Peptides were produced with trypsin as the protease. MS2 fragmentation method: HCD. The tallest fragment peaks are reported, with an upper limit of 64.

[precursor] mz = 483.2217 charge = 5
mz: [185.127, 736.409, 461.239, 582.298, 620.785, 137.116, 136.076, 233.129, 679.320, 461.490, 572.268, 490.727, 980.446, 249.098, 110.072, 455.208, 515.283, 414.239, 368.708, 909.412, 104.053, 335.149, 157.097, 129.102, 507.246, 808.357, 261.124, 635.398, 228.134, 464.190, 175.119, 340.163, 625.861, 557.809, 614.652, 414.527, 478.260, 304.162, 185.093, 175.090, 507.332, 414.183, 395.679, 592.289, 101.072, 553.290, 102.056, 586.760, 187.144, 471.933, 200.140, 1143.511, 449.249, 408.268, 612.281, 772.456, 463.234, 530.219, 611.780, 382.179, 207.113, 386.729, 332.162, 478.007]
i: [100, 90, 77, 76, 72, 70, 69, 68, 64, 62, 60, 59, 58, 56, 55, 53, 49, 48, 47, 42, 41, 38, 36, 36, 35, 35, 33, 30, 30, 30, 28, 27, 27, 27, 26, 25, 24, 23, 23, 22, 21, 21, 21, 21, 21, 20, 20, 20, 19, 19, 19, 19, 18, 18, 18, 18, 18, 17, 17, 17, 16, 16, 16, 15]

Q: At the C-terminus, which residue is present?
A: R, that is, arginine.

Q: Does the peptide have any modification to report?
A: Yes. Modification list: carbamidomethylation on C8 and carbamidomethylation on C19.

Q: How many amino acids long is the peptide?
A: The peptide has 20 residues.

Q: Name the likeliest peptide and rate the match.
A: MATHQKDC[Carbamidomethyl]SLPYATESKEC[Carbamidomethyl]R
Posterior probability: 0.99

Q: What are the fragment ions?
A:
101.072,imm Q
102.056,imm E
104.053,imm M
110.072,imm H
136.076,imm Y
175.090,a2
175.119,y1
332.162,int. PYA
335.149,y2
340.163,y5++
395.679,y6-H2O++
455.208,y7++
461.239,int. SLPY
464.190,y3
490.727,y8++
530.219,b9++
586.760,b10++
592.289,y4
611.780,y10-H2O++
612.281,y10-H2O++ isotope
620.785,y10++
679.320,y5
808.357,y6
909.412,y7
980.446,y8
1143.511,y9

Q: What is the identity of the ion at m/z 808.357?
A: It is y6 at m/z 808.357: the last 6 residues (ESKECR), charge 1+.